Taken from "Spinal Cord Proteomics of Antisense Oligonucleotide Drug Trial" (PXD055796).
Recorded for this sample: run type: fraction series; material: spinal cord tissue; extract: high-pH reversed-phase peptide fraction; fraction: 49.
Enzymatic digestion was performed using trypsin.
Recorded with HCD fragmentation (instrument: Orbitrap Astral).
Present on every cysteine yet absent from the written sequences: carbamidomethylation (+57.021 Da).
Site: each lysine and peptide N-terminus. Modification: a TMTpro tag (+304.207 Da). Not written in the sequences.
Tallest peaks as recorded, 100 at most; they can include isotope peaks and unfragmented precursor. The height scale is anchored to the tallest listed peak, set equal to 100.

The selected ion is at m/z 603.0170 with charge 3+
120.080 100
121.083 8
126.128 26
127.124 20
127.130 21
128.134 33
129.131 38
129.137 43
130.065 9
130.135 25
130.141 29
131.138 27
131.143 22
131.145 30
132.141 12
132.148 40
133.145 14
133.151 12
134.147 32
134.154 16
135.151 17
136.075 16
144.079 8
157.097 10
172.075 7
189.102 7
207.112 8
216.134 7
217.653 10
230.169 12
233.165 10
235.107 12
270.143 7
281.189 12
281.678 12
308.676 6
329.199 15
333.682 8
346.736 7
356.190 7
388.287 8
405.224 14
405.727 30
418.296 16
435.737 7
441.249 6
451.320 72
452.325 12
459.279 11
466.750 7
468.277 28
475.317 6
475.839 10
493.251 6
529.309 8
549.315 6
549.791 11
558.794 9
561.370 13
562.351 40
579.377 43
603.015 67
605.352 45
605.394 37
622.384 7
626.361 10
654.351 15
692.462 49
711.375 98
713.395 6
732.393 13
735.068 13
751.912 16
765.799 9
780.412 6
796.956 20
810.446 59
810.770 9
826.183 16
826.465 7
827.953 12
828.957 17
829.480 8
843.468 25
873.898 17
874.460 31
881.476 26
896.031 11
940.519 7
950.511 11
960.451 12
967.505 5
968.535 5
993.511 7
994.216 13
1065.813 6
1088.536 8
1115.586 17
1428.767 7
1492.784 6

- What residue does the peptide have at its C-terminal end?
  Lysine [K].

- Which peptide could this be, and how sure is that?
  YWGVASFLQK
Certainty: 0.99
Lower-ranked matches: nothing close

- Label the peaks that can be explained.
  451.320 y1
579.377 y2
692.462 y3
346.736 y3^2+
468.277 b1
654.351 b2
711.375 b3
810.446 b4
881.476 b5
1115.586 b7
217.653 y1-NH3^2+
561.370 y2-H2O
562.351 y2-NH3
281.678 y2-NH3^2+
950.511 b6-H2O
626.361 a2
603.015 p^3+
157.097 internal-GV
207.112 internal-SF-CO
235.107 internal-SF
120.080 imm F
136.075 imm Y
126.128 tag reporter
127.124 tag reporter
127.130 tag reporter
128.134 tag reporter
129.131 tag reporter
129.137 tag reporter
130.135 tag reporter
130.141 tag reporter
131.138 tag reporter
131.143 tag reporter
131.145 tag reporter
132.141 tag reporter
132.148 tag reporter
133.145 tag reporter
133.151 tag reporter
134.147 tag reporter
134.154 tag reporter
135.151 tag reporter
121.083 imm F isotope
452.325 y1 isotope

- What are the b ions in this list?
  b1, b2, b3, b4, b5 and b7.

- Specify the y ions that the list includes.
  y1, y2 and y3.